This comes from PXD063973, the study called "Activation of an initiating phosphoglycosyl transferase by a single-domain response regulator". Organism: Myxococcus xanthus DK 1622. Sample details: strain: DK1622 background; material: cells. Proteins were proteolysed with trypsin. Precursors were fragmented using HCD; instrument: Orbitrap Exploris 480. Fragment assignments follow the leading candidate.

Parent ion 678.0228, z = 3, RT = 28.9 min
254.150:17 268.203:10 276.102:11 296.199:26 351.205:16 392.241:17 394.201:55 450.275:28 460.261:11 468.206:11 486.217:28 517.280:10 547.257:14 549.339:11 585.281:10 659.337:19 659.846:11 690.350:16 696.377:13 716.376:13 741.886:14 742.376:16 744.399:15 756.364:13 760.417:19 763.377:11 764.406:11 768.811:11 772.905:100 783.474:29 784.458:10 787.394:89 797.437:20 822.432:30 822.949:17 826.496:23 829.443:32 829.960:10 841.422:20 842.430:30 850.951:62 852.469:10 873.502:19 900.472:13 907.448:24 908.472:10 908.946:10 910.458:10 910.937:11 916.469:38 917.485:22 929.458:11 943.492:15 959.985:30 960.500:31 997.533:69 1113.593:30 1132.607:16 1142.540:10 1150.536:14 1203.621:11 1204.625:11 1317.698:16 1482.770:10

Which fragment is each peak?
y14++: 772.905
y16++: 850.951
y17++: 916.469
b9: 829.443
y18++: 959.985
y15++: 822.432
y16-NH3++: 842.430
y17-H2O++: 907.448
y6: 760.417
y7: 873.502
y11++: 659.337
y11: 1317.698
y9: 1132.607
y13++: 744.399
b18++: 943.492
b10: 900.472
y14-NH3++: 764.406
internal SMG: 276.102
y10 M+1: 1204.625
y10: 1203.621
y4: 517.280
b12-NH3: 1142.540

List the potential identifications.
LSMGVGGINAC[Carbamidomethyl]VISRPWSK
Reliability: 99%
Alternatives: none in contention

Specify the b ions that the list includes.
b9, b10 and b18.

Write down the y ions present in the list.
y4, y6, y7, y9, y10, y11, y13, y14, y15, y16, y17 and y18.

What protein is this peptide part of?
Beta-ketoacyl synthase family protein (MXAN_5868, Q1D018), residues 504 to 522.

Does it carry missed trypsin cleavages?
No missed cleavages.